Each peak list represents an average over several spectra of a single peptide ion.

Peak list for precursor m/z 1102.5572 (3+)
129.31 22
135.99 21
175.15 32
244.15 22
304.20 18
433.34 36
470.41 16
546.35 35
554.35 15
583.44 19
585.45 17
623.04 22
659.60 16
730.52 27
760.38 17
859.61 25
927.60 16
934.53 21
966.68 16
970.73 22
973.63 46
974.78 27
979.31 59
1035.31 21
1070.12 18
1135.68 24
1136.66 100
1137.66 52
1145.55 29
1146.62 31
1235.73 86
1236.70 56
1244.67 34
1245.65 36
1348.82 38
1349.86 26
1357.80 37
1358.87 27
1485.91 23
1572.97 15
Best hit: ALLAESM(ox)RQEVLQLDN(deam)EIVYNEAIIEER (confidence 55%); else ALLAESM(ox)RQEVLQLDNEIVYN(deam)EAIIEER (confidence 20%); else ALLAESM(ox)RQ(deam)EVLQLDNEIVYNEAIIEER (confidence 10%); else ALLAESM(ox)RQEVLQ(deam)LDNEIVYNEAIIEER (confidence 10%)
Positional isomers that this scan does not fully resolve.
Marked peaks, taking the likeliest candidate: y9 (1136.66); y10 (1235.73); b17^2 (979.31); y10 M+1 (1236.70); y9 M+1 (1137.66); y8 (973.63); y11 (1348.82); b12 (1357.80); y3 (433.34); y4 (546.35); b11 (1244.67); y1 (175.15); y19^2 or b10 (1145.55); y6 (730.52); b12 M+1 (1358.87); y8 M+1 (974.78); y11 M+1 (1349.86); y7 (859.61); b13 (1485.91); b11^2 (623.04); b17-18^2 (970.73); imm. Y (135.99); y2 (304.20); b6 (585.45); a5 (470.41); y5 (659.60)

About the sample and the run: Source species: Zea mays. Fragmentation was carried out by HCD. Fragment m/z values are accurate only to about 0.5.